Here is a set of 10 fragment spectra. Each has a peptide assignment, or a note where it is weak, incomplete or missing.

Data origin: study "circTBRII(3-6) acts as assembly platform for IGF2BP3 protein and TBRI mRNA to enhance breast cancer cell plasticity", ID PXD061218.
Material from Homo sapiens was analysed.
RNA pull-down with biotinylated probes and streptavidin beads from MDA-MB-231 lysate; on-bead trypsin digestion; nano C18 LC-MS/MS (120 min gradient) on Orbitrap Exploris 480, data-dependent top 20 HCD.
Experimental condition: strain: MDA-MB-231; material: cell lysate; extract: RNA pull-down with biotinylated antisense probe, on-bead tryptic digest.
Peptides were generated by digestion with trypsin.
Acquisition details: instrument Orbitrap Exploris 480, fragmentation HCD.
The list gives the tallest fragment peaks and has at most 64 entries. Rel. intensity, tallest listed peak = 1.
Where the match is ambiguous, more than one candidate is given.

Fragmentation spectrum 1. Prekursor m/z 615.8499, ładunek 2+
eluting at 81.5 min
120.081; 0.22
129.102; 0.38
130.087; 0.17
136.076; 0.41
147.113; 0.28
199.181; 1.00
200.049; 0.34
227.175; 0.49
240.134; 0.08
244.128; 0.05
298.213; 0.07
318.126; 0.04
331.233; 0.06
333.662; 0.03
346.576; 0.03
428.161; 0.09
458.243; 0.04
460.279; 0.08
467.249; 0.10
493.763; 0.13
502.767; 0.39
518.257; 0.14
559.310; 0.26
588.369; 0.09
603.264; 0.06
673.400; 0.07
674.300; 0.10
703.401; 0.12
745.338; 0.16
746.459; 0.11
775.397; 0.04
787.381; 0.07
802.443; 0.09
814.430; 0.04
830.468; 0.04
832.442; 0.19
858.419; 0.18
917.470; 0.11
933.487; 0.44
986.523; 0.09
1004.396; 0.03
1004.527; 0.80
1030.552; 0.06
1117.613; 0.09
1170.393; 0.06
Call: LLATEDKEALK
Estimated confidence: 0.99
Organism: Homo sapiens; Observed mass: 1229.685 Da; Residues whose order the peaks leave open: A9-L10
Assigned peaks:
120.081; 0.22 none
129.102; 0.38 y1-H2O
130.087; 0.17 y1-NH3
136.076; 0.41 none
147.113; 0.28 y1
199.181; 1.00 a2
200.049; 0.34 none
227.175; 0.49 b2
240.134; 0.08 none
244.128; 0.05 DK internal
298.213; 0.07 b3
318.126; 0.04 none
331.233; 0.06 y3
333.662; 0.03 none
346.576; 0.03 none
428.161; 0.09 none
458.243; 0.04 y8-H2O²⁺
460.279; 0.08 y4
467.249; 0.10 y8²⁺
493.763; 0.13 y9-H2O²⁺
502.767; 0.39 y9²⁺
518.257; 0.14 none
559.310; 0.26 y10²⁺
588.369; 0.09 y5
603.264; 0.06 none
673.400; 0.07 none
674.300; 0.10 none
703.401; 0.12 y6
745.338; 0.16 none
746.459; 0.11 none
775.397; 0.04 none
787.381; 0.07 none
802.443; 0.09 none
814.430; 0.04 y7-H2O
830.468; 0.04 none
832.442; 0.19 y7
858.419; 0.18 none
917.470; 0.11 none
933.487; 0.44 y8
986.523; 0.09 y9-H2O
1004.396; 0.03 none
1004.527; 0.80 y9
1030.552; 0.06 none
1117.613; 0.09 y10
1170.393; 0.06 none

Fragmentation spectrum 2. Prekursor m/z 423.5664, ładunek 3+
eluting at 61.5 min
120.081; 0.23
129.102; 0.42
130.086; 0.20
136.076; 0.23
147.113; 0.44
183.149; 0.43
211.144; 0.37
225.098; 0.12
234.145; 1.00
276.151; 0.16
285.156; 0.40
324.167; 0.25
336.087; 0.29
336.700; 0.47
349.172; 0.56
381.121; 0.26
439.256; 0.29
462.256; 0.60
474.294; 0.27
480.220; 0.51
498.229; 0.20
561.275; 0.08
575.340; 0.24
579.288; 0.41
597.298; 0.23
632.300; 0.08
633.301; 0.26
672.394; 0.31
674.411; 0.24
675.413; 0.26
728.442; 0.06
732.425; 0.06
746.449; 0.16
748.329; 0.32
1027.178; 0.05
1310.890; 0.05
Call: SVHSSVPLLN[Deamidated]SK
Estimated confidence: 0.99
Organism: Homo sapiens; Observed mass: 1267.677 Da; Residues whose order the peaks leave open: S1-H3
Assigned peaks:
120.081; 0.23 none
129.102; 0.42 y1-H2O
130.086; 0.20 y1-NH3
136.076; 0.23 none
147.113; 0.44 y1
183.149; 0.43 PL-CO internal
211.144; 0.37 PL internal
225.098; 0.12 HS internal
234.145; 1.00 y2
276.151; 0.16 none
285.156; 0.40 none
324.167; 0.25 b3
336.087; 0.29 none
336.700; 0.47 y6²⁺
349.172; 0.56 y3
381.121; 0.26 none
439.256; 0.29 PLLN[Deamidated] internal
462.256; 0.60 y4
474.294; 0.27 none
480.220; 0.51 b5-H2O
498.229; 0.20 b5
561.275; 0.08 none
575.340; 0.24 y5
579.288; 0.41 b6-H2O
597.298; 0.23 b6
632.300; 0.08 none
633.301; 0.26 none
672.394; 0.31 y6
674.411; 0.24 none
675.413; 0.26 none
728.442; 0.06 none
732.425; 0.06 none
746.449; 0.16 none
748.329; 0.32 none
1027.178; 0.05 none
1310.890; 0.05 none

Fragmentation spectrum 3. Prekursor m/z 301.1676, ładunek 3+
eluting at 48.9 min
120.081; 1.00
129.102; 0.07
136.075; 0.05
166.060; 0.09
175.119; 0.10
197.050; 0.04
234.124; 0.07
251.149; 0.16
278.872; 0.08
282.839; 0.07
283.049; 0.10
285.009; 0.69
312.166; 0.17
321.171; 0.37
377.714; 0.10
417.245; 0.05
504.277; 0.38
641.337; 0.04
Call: FLHSLER
Estimated confidence: 0.99
Observed mass: 900.481 Da; Residues whose order the peaks leave open: L5-E6
Assigned peaks:
120.081; 1.00 imm. F
129.102; 0.07 none
136.075; 0.05 none
166.060; 0.09 none
175.119; 0.10 y1
197.050; 0.04 none
234.124; 0.07 b4-H2O²⁺
251.149; 0.16 LH internal
278.872; 0.08 none
282.839; 0.07 none
283.049; 0.10 none
285.009; 0.69 none
312.166; 0.17 y5-H2O²⁺
321.171; 0.37 y5²⁺
377.714; 0.10 y6²⁺
417.245; 0.05 y3
504.277; 0.38 y4
641.337; 0.04 y5

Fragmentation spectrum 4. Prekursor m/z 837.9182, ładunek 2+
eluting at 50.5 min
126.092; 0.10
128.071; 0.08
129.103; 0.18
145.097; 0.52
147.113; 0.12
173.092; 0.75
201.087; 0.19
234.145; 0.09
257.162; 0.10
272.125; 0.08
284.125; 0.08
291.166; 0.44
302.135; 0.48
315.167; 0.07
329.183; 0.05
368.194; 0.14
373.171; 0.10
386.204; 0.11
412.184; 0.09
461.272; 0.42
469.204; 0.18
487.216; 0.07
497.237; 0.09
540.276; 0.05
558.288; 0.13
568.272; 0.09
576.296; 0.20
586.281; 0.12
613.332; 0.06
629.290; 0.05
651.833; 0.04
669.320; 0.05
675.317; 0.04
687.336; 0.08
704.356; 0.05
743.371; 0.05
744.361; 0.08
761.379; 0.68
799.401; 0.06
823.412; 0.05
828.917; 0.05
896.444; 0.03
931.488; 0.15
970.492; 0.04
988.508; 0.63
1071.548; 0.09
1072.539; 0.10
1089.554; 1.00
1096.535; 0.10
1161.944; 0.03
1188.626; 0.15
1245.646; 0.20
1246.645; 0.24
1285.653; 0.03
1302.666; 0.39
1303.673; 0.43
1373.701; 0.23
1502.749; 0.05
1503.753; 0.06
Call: TAEAGGVTGK[Acetyl]GQDGIGSK
Estimated confidence: 0.90
Organism: Homo sapiens; Observed mass: 1673.822 Da; Residues whose order the peaks leave open: T1-A2, G14-I15
Assigned peaks:
126.092; 0.10 imm. K(ac)-NH3
128.071; 0.08 none
129.103; 0.18 y1-H2O
145.097; 0.52 a2
147.113; 0.12 y1
173.092; 0.75 b2
201.087; 0.19 AE internal
234.145; 0.09 y2
257.162; 0.10 none
272.125; 0.08 AEA internal
284.125; 0.08 b3-H2O
291.166; 0.44 y3
302.135; 0.48 b3
315.167; 0.07 GGVT internal
329.183; 0.05 TGK[Acetyl] internal
368.194; 0.14 none
373.171; 0.10 b4
386.204; 0.11 TGK[Acetyl]G internal
412.184; 0.09 b5-H2O
461.272; 0.42 y5
469.204; 0.18 b6-H2O
487.216; 0.07 b6
497.237; 0.09 none
540.276; 0.05 none
558.288; 0.13 y6-H2O
568.272; 0.09 b7-H2O
576.296; 0.20 y6
586.281; 0.12 b7
613.332; 0.06 none
629.290; 0.05 none
651.833; 0.04 y14²⁺
669.320; 0.05 b8-H2O
675.317; 0.04 none
687.336; 0.08 b8
704.356; 0.05 y7
743.371; 0.05 y8-H2O
744.361; 0.08 none
761.379; 0.68 y8
799.401; 0.06 none
823.412; 0.05 none
828.917; 0.05 p-H2O²⁺
896.444; 0.03 b10-H2O
931.488; 0.15 y9
970.492; 0.04 y10-H2O
988.508; 0.63 y10
1071.548; 0.09 y11-H2O
1072.539; 0.10 none
1089.554; 1.00 y11
1096.535; 0.10 none
1161.944; 0.03 none
1188.626; 0.15 y12
1245.646; 0.20 y13
1246.645; 0.24 y13 M+1
1285.653; 0.03 none
1302.666; 0.39 y14
1303.673; 0.43 y14 M+1
1373.701; 0.23 y15
1502.749; 0.05 y16
1503.753; 0.06 y16 M+1

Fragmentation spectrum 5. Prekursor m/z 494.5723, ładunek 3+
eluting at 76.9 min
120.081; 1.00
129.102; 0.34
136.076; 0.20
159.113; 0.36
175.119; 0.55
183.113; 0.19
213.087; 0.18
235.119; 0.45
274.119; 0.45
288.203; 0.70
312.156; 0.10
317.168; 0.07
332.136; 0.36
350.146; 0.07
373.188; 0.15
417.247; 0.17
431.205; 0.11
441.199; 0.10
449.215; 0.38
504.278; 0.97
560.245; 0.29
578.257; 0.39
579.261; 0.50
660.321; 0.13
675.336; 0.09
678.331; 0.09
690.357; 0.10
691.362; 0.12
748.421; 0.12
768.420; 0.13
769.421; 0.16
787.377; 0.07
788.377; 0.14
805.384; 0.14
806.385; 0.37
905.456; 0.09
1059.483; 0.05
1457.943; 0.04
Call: HPDVEVD[Dehydrated]GFSELR
Estimated confidence: 0.65
Observed mass: 1480.695 Da
Assigned peaks:
120.081; 1.00 imm. F
129.102; 0.34 none
136.076; 0.20 none
159.113; 0.36 none
175.119; 0.55 y1
183.113; 0.19 none
213.087; 0.18 PD internal
235.119; 0.45 b2
274.119; 0.45 none
288.203; 0.70 y2
312.156; 0.10 PDV internal
317.168; 0.07 y5-H2O²⁺
332.136; 0.36 b3-H2O
350.146; 0.07 b3
373.188; 0.15 none
417.247; 0.17 y3
431.205; 0.11 b4-H2O
441.199; 0.10 PDVE internal
449.215; 0.38 b4
504.278; 0.97 y4
560.245; 0.29 b5-H2O
578.257; 0.39 b5
579.261; 0.50 none
660.321; 0.13 none
675.336; 0.09 none
678.331; 0.09 none
690.357; 0.10 y6-H2O
691.362; 0.12 none
748.421; 0.12 none
768.420; 0.13 none
769.421; 0.16 none
787.377; 0.07 y7-H2O
788.377; 0.14 none
805.384; 0.14 y7
806.385; 0.37 none
905.456; 0.09 none
1059.483; 0.05 none
1457.943; 0.04 none

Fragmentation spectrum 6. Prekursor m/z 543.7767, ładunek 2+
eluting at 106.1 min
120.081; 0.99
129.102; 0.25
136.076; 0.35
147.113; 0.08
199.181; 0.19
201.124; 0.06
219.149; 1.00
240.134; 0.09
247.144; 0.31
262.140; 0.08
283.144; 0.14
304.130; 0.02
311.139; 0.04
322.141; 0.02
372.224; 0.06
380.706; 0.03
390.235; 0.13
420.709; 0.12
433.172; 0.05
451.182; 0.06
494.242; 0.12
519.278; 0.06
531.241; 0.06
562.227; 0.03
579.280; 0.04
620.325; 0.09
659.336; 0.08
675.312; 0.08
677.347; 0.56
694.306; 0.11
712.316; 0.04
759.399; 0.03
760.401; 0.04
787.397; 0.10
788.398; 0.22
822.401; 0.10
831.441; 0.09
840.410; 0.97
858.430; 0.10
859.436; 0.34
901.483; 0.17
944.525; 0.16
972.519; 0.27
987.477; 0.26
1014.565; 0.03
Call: VFYGTEKDK
Estimated confidence: 0.99
Organism: Homo sapiens; Observed mass: 1085.539 Da; Residues whose order the peaks leave open: none
Assigned peaks:
120.081; 0.99 imm. F
129.102; 0.25 y1-H2O
136.076; 0.35 imm. Y
147.113; 0.08 y1
199.181; 0.19 none
201.124; 0.06 none
219.149; 1.00 a2
240.134; 0.09 none
247.144; 0.31 b2
262.140; 0.08 y2
283.144; 0.14 FY-CO internal
304.130; 0.02 YGT-H2O internal
311.139; 0.04 FY internal
322.141; 0.02 YGT internal
372.224; 0.06 y3-H2O
380.706; 0.03 none
390.235; 0.13 y3
420.709; 0.12 y7²⁺
433.172; 0.05 none
451.182; 0.06 YGTE internal
494.242; 0.12 y8²⁺
519.278; 0.06 y4
531.241; 0.06 none
562.227; 0.03 none
579.280; 0.04 none
620.325; 0.09 y5
659.336; 0.08 y6-H2O
675.312; 0.08 none
677.347; 0.56 y6
694.306; 0.11 none
712.316; 0.04 none
759.399; 0.03 none
760.401; 0.04 none
787.397; 0.10 none
788.398; 0.22 none
822.401; 0.10 y7-H2O
831.441; 0.09 none
840.410; 0.97 y7
858.430; 0.10 none
859.436; 0.34 none
901.483; 0.17 none
944.525; 0.16 none
972.519; 0.27 none
987.477; 0.26 y8
1014.565; 0.03 none

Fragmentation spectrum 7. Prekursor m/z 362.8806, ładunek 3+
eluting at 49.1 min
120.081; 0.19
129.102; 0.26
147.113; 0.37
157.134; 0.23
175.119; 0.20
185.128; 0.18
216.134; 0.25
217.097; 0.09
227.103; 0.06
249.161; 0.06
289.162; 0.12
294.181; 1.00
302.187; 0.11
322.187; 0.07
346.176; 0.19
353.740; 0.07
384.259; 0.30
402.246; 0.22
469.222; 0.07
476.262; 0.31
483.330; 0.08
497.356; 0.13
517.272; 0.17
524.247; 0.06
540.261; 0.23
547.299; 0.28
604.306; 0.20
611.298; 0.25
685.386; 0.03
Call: KALAVSDLNR
Estimated confidence: 0.99
Organism: Homo sapiens; Observed mass: 1085.620 Da; Residues whose order the peaks leave open: K1-A4
Assigned peaks:
120.081; 0.19 none
129.102; 0.26 none
147.113; 0.37 none
157.134; 0.23 none
175.119; 0.20 y1
185.128; 0.18 none
216.134; 0.25 none
217.097; 0.09 none
227.103; 0.06 none
249.161; 0.06 none
289.162; 0.12 y2
294.181; 1.00 none
302.187; 0.11 none
322.187; 0.07 none
346.176; 0.19 none
353.740; 0.07 none
384.259; 0.30 b4
402.246; 0.22 y3
469.222; 0.07 none
476.262; 0.31 none
483.330; 0.08 b5
497.356; 0.13 none
517.272; 0.17 y4
524.247; 0.06 none
540.261; 0.23 none
547.299; 0.28 none
604.306; 0.20 y5
611.298; 0.25 none
685.386; 0.03 b7

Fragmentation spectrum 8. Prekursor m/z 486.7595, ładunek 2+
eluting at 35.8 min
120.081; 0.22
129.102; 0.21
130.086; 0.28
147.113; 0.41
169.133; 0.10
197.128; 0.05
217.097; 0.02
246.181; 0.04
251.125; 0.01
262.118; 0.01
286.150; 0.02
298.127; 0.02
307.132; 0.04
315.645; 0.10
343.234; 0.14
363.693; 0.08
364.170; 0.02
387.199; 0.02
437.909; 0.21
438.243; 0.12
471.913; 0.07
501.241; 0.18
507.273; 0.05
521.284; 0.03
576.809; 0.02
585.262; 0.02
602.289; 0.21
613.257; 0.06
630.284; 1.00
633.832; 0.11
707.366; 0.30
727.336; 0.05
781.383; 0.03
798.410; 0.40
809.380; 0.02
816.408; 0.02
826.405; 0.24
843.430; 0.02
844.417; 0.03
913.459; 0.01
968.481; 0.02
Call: RETNEPVK
Estimated confidence: 0.99
Organism: Homo sapiens; Observed mass: 971.504 Da; Residues whose order the peaks leave open: none
Assigned peaks:
120.081; 0.22 none
129.102; 0.21 y1-H2O
130.086; 0.28 y1-NH3
147.113; 0.41 y1
169.133; 0.10 PV-CO internal
197.128; 0.05 PV internal
217.097; 0.02 none
246.181; 0.04 y2
251.125; 0.01 b4²⁺
262.118; 0.01 none
286.150; 0.02 b2
298.127; 0.02 none
307.132; 0.04 b5-NH3²⁺
315.645; 0.10 b5²⁺
343.234; 0.14 y3
363.693; 0.08 none
364.170; 0.02 b6²⁺
387.199; 0.02 b3
437.909; 0.21 none
438.243; 0.12 none
471.913; 0.07 none
501.241; 0.18 b4
507.273; 0.05 none
521.284; 0.03 none
576.809; 0.02 none
585.262; 0.02 none
602.289; 0.21 a5
613.257; 0.06 b5-NH3
630.284; 1.00 b5
633.832; 0.11 none
707.366; 0.30 none
727.336; 0.05 b6
781.383; 0.03 none
798.410; 0.40 a7
809.380; 0.02 b7-NH3
816.408; 0.02 y7
826.405; 0.24 b7
843.430; 0.02 none
844.417; 0.03 none
913.459; 0.01 none
968.481; 0.02 none

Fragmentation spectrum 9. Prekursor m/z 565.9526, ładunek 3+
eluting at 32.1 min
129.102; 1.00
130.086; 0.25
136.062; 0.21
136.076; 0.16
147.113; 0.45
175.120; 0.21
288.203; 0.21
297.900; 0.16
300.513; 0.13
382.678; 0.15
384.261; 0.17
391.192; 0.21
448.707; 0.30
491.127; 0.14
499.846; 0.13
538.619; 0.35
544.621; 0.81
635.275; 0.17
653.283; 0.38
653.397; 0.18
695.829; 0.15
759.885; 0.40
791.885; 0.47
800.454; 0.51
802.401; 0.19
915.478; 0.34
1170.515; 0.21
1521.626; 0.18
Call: LGGK[Dimethyl]LSSEDKETM[Oxidation]EK
Estimated confidence: 0.35
Observed mass: 1694.836 Da
Assigned peaks:
129.102; 1.00 y1-H2O
130.086; 0.25 y1-NH3
136.062; 0.21 none
136.076; 0.16 none
147.113; 0.45 y1
175.120; 0.21 none
288.203; 0.21 none
297.900; 0.16 none
300.513; 0.13 none
382.678; 0.15 y6-NH3²⁺
384.261; 0.17 b4
391.192; 0.21 y6²⁺
448.707; 0.30 y7²⁺
491.127; 0.14 none
499.846; 0.13 none
538.619; 0.35 none
544.621; 0.81 p-CH4SO³⁺
635.275; 0.17 y5-H2O
653.283; 0.38 y5
653.397; 0.18 b7-H2O
695.829; 0.15 none
759.885; 0.40 y14-CH4SO²⁺
791.885; 0.47 y14²⁺
800.454; 0.51 b8
802.401; 0.19 none
915.478; 0.34 b9
1170.515; 0.21 none
1521.626; 0.18 none

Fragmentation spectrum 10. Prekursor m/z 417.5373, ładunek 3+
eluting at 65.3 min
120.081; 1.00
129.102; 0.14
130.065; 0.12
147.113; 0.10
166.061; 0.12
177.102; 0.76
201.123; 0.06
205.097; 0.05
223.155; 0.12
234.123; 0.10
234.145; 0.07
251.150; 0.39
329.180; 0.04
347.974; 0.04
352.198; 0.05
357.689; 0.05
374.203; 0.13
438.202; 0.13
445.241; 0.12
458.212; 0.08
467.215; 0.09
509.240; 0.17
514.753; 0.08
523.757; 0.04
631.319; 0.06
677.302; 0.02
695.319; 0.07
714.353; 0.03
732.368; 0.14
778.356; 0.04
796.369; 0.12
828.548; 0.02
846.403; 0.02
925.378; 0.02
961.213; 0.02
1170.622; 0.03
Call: GFLHTWAGM[Oxidation]SK
Estimated confidence: 0.99
Organism: Homo sapiens; Observed mass: 1249.590 Da; Residues whose order the peaks leave open: G1-F2, G8-M9
Assigned peaks:
120.081; 1.00 imm. F
129.102; 0.14 y1-H2O
130.065; 0.12 none
147.113; 0.10 y1
166.061; 0.12 none
177.102; 0.76 a2
201.123; 0.06 none
205.097; 0.05 b2
223.155; 0.12 LH-CO internal
234.123; 0.10 none
234.145; 0.07 y2
251.150; 0.39 LH internal
329.180; 0.04 none
347.974; 0.04 none
352.198; 0.05 LHT internal
357.689; 0.05 none
374.203; 0.13 y4-CH4SO
438.202; 0.13 y4
445.241; 0.12 y5-CH4SO
458.212; 0.08 y8-H2O²⁺
467.215; 0.09 y8²⁺
509.240; 0.17 y5
514.753; 0.08 y9-H2O²⁺
523.757; 0.04 y9²⁺
631.319; 0.06 y6-CH4SO
677.302; 0.02 y6-H2O
695.319; 0.07 y6
714.353; 0.03 none
732.368; 0.14 y7-CH4SO
778.356; 0.04 y7-H2O
796.369; 0.12 y7
828.548; 0.02 none
846.403; 0.02 none
925.378; 0.02 none
961.213; 0.02 none
1170.622; 0.03 none